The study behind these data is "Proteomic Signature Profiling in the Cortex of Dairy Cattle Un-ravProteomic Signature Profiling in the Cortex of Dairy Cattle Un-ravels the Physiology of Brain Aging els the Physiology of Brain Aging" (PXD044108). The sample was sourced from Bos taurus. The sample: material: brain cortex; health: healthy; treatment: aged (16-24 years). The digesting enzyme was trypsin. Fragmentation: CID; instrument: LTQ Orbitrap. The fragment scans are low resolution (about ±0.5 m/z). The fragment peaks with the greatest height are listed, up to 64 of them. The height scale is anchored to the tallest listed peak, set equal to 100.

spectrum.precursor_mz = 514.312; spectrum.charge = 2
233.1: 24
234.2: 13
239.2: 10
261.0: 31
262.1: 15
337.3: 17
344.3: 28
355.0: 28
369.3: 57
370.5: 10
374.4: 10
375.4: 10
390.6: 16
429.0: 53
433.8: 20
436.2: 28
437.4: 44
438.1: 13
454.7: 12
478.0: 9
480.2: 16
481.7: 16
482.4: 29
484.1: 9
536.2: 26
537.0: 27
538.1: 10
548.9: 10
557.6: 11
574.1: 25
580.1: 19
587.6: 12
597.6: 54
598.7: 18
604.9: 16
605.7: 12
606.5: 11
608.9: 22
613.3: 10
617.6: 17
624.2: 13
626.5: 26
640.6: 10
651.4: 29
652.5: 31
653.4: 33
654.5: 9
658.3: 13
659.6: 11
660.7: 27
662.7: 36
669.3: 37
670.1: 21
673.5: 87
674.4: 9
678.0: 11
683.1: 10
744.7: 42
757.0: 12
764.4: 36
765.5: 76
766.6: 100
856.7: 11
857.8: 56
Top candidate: AIVALNALDK
Confidence in the match: uncertain
Precursor neutral mass: 1026.609 Da
Matched peaks: b4-18 = 337.3; b7 = 653.4; b7 iso1 = 654.5; y6 = 673.5; y6 iso1 = 674.4; y7 = 744.7; b8 = 766.6